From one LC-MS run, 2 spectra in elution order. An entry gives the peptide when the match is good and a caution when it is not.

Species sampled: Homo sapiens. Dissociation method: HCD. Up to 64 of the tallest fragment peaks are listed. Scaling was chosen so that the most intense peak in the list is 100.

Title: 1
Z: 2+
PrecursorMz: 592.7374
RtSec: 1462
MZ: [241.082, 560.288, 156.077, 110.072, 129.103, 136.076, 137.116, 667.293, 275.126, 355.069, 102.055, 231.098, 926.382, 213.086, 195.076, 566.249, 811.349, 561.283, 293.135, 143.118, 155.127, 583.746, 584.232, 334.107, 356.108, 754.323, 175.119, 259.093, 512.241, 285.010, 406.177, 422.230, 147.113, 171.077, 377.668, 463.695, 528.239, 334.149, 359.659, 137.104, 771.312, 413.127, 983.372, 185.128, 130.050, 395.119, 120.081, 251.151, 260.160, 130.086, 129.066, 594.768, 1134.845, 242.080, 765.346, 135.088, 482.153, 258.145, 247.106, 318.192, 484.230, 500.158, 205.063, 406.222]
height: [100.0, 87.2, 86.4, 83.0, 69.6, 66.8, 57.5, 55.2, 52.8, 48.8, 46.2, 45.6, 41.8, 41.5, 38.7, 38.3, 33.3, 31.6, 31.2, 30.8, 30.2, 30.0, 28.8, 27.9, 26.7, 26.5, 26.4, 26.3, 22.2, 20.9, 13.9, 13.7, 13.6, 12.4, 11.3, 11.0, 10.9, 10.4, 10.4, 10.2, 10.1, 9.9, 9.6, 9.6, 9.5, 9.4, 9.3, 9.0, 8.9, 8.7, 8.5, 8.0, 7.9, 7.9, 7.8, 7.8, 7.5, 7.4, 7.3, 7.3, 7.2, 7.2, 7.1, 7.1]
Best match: EEDGSTC(cam)LHH (prob. 0.99)
Precursor mass error: +3.2 ppm
Interpreted peaks: 241.082 is b2-H2O, 156.077 is y1, 110.072 is imm(H), 667.293 is y5, 275.126 is y2-H2O, 102.055 is a1, 231.098 is a2, 926.382 is y8, 566.249 is y4, 811.349 is y7, 293.135 is y2, 584.232 is p-NH3(2+), 356.108 is b3-H2O, 754.323 is y6, 259.093 is b2, 406.177 is y7(2+), 377.668 is y6(2+), 463.695 is y8(2+), 334.149 is y5(2+), 413.127 is b4-H2O, 251.151 is internal LH, 500.158 is b5-H2O, 406.222 is y3

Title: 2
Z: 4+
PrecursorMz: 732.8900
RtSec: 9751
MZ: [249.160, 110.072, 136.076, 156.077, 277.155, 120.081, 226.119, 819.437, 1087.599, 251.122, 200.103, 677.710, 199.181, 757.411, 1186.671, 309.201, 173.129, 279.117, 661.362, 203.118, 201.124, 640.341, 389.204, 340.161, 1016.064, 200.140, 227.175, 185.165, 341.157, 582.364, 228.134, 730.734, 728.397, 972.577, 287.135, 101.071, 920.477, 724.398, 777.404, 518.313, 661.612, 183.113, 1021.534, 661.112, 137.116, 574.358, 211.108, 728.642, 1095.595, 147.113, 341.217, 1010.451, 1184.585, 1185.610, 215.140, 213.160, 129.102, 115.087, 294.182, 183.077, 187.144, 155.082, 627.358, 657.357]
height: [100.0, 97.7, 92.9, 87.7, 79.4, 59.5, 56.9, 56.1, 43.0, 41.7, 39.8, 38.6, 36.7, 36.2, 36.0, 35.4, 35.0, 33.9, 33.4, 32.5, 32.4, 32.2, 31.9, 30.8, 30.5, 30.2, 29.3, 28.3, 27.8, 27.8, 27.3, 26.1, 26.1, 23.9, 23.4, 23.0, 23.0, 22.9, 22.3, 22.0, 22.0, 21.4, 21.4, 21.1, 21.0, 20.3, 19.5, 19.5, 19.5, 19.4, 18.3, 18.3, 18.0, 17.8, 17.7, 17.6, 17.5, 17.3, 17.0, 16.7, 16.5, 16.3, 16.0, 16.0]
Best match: QASPQN(deam)LGTPGLLHPQTSPLLHSLVGQH (prob. 0.55); QASPQ(deam)NLGTPGLLHPQTSPLLHSLVGQH (prob. 0.25)
Interpreted peaks (top candidate): 110.072 is imm(H), 156.077 is y1, 277.155 is y5(2+), 200.103 is b2, 677.710 is y19(3+), 757.411 is y14(2+), 661.362 is y25(4+), 640.341 is y6, 389.204 is y7(2+), 1016.064 is y19(2+), 341.157 is y3, 287.135 is b3, 101.071 is a1, 777.404 is y7, 661.612 is y25(4+) iso1, 183.077 is b2-NH3